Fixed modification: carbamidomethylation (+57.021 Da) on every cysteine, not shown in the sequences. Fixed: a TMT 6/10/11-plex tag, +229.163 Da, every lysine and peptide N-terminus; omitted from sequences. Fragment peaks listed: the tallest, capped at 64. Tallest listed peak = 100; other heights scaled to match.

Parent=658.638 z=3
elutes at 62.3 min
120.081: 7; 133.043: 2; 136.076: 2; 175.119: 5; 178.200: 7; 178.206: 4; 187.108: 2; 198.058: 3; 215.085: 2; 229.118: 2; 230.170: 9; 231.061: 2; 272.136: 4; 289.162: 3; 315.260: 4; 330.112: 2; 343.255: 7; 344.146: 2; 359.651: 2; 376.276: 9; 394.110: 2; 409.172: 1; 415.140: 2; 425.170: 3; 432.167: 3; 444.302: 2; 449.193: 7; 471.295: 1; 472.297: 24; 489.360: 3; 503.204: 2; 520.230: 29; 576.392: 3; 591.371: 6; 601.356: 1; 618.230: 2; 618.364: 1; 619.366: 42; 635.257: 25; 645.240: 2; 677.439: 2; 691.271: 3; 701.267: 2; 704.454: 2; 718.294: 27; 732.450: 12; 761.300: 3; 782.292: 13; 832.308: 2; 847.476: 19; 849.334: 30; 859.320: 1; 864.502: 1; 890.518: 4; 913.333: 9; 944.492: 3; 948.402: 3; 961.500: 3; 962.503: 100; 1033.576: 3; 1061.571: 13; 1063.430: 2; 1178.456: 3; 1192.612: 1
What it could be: {"IEFLDDVMM(ox)DACNR": 0.98}
Theoretical neutral mass: 1972.8896 Da; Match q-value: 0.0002; Protein match: Probable D-lactate dehydrogenase, mitochondrial (Ldhd, Q7TNG8); Taxon: Mus musculus; Order not fixed by the main ion series: none
Peak annotations: 962.503 is b6+; 619.366 is b3+; 849.334 is y7-CH4SO+; 520.230 is y4+; 718.294 is y6-CH4SO+; 635.257 is y5+; 472.297 is b2+; 847.476 is b5+; 1061.571 is b7+; 782.292 is y6+; 732.450 is b4+; 230.170 is intact tag; 913.333 is y7+; 343.255 is b1+; 120.081 is imm(F); 449.193 is y3+; 591.371 is a3+; 175.119 is y1+; 315.260 is a1+; 272.136 is y2-NH3+; 1033.576 is a7+; 944.492 is b6-H2O+; 432.167 is y3-NH3+; 289.162 is y2+; 948.402 is y8-CH4SO+; 1178.456 is y10-CH4SO+; 618.230 is y5-NH3+; 444.302 is a2+; 1063.430 is y9-CH4SO+; 231.061 is internal DD; 704.454 is a4+; 229.118 is internal LD; 503.204 is y4-NH3+; 344.146 is internal LDD; 133.043 is imm(C(cam)); 394.110 is internal MM(ox)D; 1192.612 is b8+; 601.356 is b3-H2O+

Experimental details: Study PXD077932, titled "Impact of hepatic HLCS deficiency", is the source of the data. This one is from Mus musculus. Experimental condition: run type: fraction series; material: liver; genotype: Hlcs floxed; time: 24 h fasted; tmt mix: eGFP-injected control and iCre-injected Hlcs liver knockout; fraction: 1. The protease used was trypsin. The fragmentation method was HCD, and the measurements were made on Orbitrap Fusion Lumos.